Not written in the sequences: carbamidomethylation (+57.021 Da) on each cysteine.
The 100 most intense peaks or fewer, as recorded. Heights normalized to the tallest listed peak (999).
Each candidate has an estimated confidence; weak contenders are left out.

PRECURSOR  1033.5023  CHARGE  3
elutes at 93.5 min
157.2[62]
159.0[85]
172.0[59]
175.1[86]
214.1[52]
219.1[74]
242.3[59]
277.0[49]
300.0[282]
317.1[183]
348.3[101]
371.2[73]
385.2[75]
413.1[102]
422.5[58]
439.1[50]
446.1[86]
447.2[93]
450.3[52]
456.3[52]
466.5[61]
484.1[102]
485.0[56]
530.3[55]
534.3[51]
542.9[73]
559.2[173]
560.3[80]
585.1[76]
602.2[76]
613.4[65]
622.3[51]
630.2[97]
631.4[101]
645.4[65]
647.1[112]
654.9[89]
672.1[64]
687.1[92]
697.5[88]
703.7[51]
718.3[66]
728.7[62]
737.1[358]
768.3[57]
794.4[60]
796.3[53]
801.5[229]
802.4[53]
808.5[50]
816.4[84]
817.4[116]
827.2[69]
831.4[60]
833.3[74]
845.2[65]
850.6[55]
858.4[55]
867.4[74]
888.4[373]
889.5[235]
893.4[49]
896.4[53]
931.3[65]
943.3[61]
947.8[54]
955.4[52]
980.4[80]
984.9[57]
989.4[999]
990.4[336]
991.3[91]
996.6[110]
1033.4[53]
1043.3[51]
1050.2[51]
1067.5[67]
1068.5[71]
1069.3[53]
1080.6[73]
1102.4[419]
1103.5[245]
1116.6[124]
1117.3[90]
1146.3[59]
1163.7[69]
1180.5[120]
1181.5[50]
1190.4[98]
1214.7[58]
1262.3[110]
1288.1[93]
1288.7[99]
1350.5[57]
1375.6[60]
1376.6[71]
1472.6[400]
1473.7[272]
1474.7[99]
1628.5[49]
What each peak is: 159.0 is immonium W, 172.0 is b2, 175.1 is y1, 300.0 is b3, 317.1 is y3, 413.1 is b4, 446.1 is y4, 484.1 is b5, 559.2 is y5, 560.3 is y5 M+1, 630.2 is b6-NH3, 647.1 is b6, 687.1 is b7-NH3 or y6, 737.1 is y13^2+, 801.5 is y14^2+ or y7, 833.3 is b8, 888.4 is y8, 889.5 is y8 M+1, 989.4 is y9, 990.4 is y9 M+1, 1067.5 is b10, 1102.4 is y10, 1103.5 is y10 M+1, 1180.5 is b11, 1181.5 is b11 M+1, 1288.7 is y11, 1350.5 is b13, 1375.6 is y12, 1472.6 is y13, 1473.7 is y13 M+1
Interpretation: GNQIAYGEYALVAM(ox)EPSWITSNQIEAAR (confidence 0.99)
Modified residues: oxidation on M14; Molecular formula: C136H208N36O45S; Calculated monoisotopic mass: 3097.4815 Da; Bonds covered: 19 of 27; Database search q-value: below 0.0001; Protein: Large ribosomal subunit protein uL16 (rplP, D6GQ65); Precursor neutral mass: 3097.485 Da

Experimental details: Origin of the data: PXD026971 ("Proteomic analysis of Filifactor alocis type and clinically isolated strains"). Species sampled: Filifactor alocis. Recorded for this sample: material: cells; medium: fastidious anaerobe agar; time: 3 days; extract: tryptic digest (PreOmics iST). The digest was prepared with trypsin. The measurements used Orbitrap Fusion as the mass spectrometer and HCD for fragmentation. MS2 resolution: low (0.5 m/z tolerance).